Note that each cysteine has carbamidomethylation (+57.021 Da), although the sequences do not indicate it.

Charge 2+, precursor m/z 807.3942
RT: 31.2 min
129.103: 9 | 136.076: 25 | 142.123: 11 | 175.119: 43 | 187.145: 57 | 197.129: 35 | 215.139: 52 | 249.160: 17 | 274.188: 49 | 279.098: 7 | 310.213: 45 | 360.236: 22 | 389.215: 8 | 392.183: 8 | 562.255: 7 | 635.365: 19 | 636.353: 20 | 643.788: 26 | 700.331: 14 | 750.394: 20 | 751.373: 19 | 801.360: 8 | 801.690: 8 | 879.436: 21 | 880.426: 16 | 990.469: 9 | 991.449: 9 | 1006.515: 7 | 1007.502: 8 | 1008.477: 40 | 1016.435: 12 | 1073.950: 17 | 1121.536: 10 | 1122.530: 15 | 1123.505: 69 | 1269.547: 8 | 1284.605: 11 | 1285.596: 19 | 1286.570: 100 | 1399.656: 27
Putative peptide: ITIYDQ[Deamidated]EN[Deamidated]FQGKR
How sure: weak, 50%
Also possible: ITIYDQEN[Deamidated]FQ[Deamidated]GKR - very weak, 30%; ITIYDQ[Deamidated]ENFQ[Deamidated]GKR - very weak, 20%
Positional isomers that this scan does not fully resolve.
Organism: Homo sapiens
What each peak is (best match):
136.08  imm. Y
175.12  y1
187.15  a2
197.13  b2-18
215.14  b2
279.10  internal-YD
310.21  b3-18
360.24  y3
392.18  internal-IYD
562.26  y9^2
635.37  y5
643.79  y10^2
700.33  y11^2
750.39  y6
879.44  y7
990.47  y8-18
991.45  y8-17
1008.48  y8
1123.51  y9
1269.55  y10-17
1286.57  y10
1399.66  y11

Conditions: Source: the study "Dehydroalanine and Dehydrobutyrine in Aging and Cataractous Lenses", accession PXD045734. Species: Homo sapiens. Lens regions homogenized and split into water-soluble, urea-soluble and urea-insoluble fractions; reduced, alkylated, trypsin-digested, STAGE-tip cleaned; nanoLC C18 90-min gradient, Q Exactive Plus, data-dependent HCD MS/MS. The digesting enzyme was trypsin. The technique used to fragment the peptides was HCD.